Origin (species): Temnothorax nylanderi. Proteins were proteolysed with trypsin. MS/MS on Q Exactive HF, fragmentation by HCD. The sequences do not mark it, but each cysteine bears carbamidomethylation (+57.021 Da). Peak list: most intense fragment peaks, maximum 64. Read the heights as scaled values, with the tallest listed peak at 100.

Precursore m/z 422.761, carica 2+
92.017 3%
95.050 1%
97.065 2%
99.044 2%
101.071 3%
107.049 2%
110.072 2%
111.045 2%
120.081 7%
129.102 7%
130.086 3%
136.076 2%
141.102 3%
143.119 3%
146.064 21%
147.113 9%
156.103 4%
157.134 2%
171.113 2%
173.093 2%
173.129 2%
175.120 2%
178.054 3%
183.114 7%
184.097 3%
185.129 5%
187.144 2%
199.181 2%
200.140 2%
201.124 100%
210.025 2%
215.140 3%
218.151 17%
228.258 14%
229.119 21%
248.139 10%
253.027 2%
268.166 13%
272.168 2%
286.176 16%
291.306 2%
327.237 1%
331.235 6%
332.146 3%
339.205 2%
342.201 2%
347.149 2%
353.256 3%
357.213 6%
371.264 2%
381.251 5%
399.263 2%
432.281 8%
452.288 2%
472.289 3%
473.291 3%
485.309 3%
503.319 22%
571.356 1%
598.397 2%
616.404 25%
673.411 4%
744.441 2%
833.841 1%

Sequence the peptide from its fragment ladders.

The precursor sits at m/z 422.761 with charge 2+, so the neutral mass is 843.507 Da.

With water plus a proton (19.018) as the starting point, the y ladder from the C-terminus reads:
y1 147.113: +128.095 = K
y2 218.151: +71.038 = A
y3 331.235: +113.084 = L/I
y4 432.281: +101.046 = T
y5 503.319: +71.038 = A
y6 616.404: +113.085 = L/I
What remains between the final y ion and the whole peptide (MH+)? 228.11 = tentatively D + L/I, or E + V, or M + P, order unknown

b fragments, read from the N-terminus, starting with one proton (1.007):
b2 229.119: +228.112 = tentatively D + L/I, or E + V, or M + P, order unknown
b3 342.201: +113.082 = L/I

Putting the steps together: [228.112 Da]LATLAK. This is not a full sequence. I and L are not distinguished.

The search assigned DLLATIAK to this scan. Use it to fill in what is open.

The gap of 228.112 is DL, calculated 228.111.
Calculated mass 843.507 Da; observed 843.507 Da.

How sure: firm
Marked peaks: 201.12 = a2; 616.40 = y6; 503.32 = y5; 229.12 = b2; 218.15 = y2; 286.18 = internal LAT; 268.17 = internal LAT-H2O; 147.11 = y1; 432.28 = y4; 129.10 = y1-H2O; 357.21 = internal ATIA; 331.24 = y3; 185.13 = internal LA; 130.09 = y1-NH3; 215.14 = internal TI; 485.31 = y5-H2O; 187.14 = internal TI-CO; 173.09 = internal AT; 399.26 = internal LLAT; 157.13 = internal LA-CO; 342.20 = b3; 200.14 = y2-H2O; 598.40 = y6-H2O